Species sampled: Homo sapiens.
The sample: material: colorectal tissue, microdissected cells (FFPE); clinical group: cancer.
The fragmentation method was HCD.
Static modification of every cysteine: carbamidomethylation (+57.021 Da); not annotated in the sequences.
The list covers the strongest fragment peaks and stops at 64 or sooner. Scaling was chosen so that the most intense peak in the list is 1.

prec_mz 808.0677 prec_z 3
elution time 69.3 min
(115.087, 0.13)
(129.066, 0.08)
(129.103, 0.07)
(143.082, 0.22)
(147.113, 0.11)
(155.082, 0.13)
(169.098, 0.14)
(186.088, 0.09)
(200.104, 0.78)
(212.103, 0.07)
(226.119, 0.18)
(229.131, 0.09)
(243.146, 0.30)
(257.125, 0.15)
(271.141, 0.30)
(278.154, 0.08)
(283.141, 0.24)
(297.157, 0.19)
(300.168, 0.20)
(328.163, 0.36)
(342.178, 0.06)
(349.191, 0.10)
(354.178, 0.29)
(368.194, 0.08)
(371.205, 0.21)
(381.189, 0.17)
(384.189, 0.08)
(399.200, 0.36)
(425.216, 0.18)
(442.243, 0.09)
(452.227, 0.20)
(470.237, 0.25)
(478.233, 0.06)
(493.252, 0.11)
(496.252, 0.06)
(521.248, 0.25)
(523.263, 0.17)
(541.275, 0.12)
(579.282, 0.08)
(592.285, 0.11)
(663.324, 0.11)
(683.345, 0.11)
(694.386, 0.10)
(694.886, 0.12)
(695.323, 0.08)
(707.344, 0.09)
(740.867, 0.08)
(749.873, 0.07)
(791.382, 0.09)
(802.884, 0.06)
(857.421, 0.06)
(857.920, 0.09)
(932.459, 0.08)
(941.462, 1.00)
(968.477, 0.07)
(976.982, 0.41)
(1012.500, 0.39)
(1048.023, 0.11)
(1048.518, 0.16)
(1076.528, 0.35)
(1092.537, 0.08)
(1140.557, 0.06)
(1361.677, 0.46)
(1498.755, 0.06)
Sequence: AAGAGAAAPASQHPATGTGAVQTEAMK (confidence 0.99)
Modifications: none; Cleavages seen: 17 of 26; Order taken from the database: P9-A10, S11-Q12, P14-T16, G17-V21
Fragment matches: a2 (115.087), int(AG) (129.066), y1-H2O (129.103), b2 (143.082), y1 (147.113), int(AP) (169.098), int(GAG) (186.088), b3 (200.104), a4 (243.146), int(AGAG) (257.125), b4 (271.141), y2 (278.154), a5 (300.168), b5 (328.163), y3 (349.191), y6++ (354.178), a6 (371.205), b6-H2O (381.189), int(PASQ) (384.189), b6 (399.200), a7 (442.243), b7-H2O (452.227), b7 (470.237), y4 (478.233), int(PASQH) (521.248), b8-H2O (523.263), b8 (541.275), y5 (579.282), y6 (707.344), y15-H2O++ (740.867), y15++ (749.873), y17++ (857.421), y17++ isotope (857.920), y19-H2O++ (932.459), y19++ (941.462), y20-NH3++ (968.477), y20++ (976.982), y21++ (1012.500), y22++ (1048.023), y22++ isotope (1048.518), y23++ (1076.528), y11 (1092.537), y25++ (1140.557), y14 (1361.677)